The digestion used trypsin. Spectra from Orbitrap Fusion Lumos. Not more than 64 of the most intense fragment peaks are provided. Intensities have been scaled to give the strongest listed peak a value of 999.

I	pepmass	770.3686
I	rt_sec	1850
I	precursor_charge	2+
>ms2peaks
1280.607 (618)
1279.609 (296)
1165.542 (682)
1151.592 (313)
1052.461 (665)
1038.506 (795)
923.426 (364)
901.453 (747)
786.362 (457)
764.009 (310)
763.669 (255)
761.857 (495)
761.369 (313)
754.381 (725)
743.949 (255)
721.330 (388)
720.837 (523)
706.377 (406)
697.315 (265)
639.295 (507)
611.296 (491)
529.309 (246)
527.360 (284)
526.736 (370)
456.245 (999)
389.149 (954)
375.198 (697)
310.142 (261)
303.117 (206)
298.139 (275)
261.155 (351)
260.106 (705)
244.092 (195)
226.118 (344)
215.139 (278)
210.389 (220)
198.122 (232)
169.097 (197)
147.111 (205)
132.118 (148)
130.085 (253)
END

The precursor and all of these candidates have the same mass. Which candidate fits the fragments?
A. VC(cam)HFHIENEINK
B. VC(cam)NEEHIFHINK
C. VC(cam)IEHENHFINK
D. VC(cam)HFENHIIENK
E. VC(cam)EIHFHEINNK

Best fit: E

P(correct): 99%
Matched peaks:
mz,ion
147.111,y(1)
261.155,y(2)
375.198,y(3)
754.381,y(6)
901.453,y(7)
1038.506,y(8)
1151.592,y(9)
720.837,y(11)(2+)
260.106,b(2)
389.149,b(3)
639.295,b(5)
786.362,b(6)
923.426,b(7)
1052.461,b(8)
526.736,b(8)(2+)
1165.542,b(9)
697.315,b(11)(2+)
130.085,y(1)-NH3
611.296,a(5)
761.369,precursor-H2O(2+)
761.857,precursor-NH3(2+)